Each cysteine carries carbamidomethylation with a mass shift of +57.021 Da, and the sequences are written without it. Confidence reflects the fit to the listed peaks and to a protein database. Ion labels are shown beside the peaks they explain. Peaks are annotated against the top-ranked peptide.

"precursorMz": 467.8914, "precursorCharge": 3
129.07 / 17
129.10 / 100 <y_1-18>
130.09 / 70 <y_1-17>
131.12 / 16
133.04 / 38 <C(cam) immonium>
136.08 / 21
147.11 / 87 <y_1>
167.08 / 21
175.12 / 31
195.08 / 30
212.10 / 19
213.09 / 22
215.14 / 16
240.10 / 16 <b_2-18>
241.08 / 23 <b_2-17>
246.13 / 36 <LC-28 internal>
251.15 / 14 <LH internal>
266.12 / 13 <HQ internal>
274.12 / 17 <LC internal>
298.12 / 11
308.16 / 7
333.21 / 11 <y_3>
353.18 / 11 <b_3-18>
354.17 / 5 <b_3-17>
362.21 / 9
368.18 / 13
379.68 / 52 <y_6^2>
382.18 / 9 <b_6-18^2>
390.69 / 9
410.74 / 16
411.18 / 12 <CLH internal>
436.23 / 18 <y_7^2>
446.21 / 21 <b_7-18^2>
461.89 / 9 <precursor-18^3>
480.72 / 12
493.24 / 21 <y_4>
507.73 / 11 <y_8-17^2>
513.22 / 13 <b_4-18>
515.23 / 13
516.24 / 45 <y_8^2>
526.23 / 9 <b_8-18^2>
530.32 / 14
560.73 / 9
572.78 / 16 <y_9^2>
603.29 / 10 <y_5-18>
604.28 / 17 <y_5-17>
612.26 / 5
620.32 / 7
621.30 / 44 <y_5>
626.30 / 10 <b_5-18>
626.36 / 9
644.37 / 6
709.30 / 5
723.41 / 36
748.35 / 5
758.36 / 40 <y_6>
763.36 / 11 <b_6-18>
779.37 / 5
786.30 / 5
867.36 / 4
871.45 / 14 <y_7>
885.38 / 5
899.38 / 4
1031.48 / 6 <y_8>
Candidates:
- QELCLHQCSVK (confidence 0.99)
PTMs: only the fixed ones; Precursor mass error: -1.2 ppm; Intensity explained: 67%; Protein's organism: Mus musculus; Termini: one end was not made by the enzyme; Residues whose order the peaks leave open: Q1-E2, S9-V10

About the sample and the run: Organisms in this study: Homo sapiens and Mus musculus. Protein cleavage by trypsin. The instrument was Orbitrap Exploris 480.